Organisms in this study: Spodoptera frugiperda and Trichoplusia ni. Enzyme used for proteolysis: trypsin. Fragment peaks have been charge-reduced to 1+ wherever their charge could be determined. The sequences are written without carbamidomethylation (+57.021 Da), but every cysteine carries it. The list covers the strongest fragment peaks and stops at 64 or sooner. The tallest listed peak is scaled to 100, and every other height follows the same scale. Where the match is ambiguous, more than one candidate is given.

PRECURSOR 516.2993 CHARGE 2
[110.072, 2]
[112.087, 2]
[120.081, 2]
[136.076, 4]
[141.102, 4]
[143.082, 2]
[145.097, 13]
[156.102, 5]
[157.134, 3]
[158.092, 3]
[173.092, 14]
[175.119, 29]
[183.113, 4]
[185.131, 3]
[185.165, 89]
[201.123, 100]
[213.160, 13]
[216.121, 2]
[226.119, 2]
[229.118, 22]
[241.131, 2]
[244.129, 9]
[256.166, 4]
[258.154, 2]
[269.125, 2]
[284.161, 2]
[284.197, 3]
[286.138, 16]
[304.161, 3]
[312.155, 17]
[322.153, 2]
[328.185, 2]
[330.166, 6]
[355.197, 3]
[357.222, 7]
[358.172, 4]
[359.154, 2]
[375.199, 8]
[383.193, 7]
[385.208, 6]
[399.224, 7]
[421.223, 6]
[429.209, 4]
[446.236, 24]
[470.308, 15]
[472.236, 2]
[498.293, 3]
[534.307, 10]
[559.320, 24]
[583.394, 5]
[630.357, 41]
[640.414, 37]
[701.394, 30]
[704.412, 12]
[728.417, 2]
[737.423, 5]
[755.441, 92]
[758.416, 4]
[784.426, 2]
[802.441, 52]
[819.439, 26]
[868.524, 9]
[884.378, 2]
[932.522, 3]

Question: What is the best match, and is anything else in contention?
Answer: VIDGLLVM[Oxidation]R, probability 99%

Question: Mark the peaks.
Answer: 112.09 [imm R-NH3]; 158.09 [y1-NH3]; 175.12 [y1]; 185.17 [a2]; 213.16 [b2]; 258.15 [y2-CH4SO]; 284.20 [int GLL]; 286.14 [int IDG]; 322.15 [y2]; 328.19 [b3]; 357.22 [y3-CH4SO]; 385.21 [b4]; 399.22 [int IDGL]; 421.22 [y3]; 470.31 [y4-CH4SO]; 498.29 [b5]; 534.31 [y4]; 583.39 [y5-CH4SO]; 640.41 [y6-CH4SO]; 704.41 [y6]; 755.44 [y7-CH4SO]; 819.44 [y7]; 868.52 [y8-CH4SO]; 932.52 [y8]

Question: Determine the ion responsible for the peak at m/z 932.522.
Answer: The ion y8 gives the peak at m/z 932.522; it corresponds to the last 8 residues (IDGLLVMR), charge 1+.

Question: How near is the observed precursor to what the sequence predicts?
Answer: The calculated m/z equals 516.2995; accordingly, the error equals -0.4 ppm.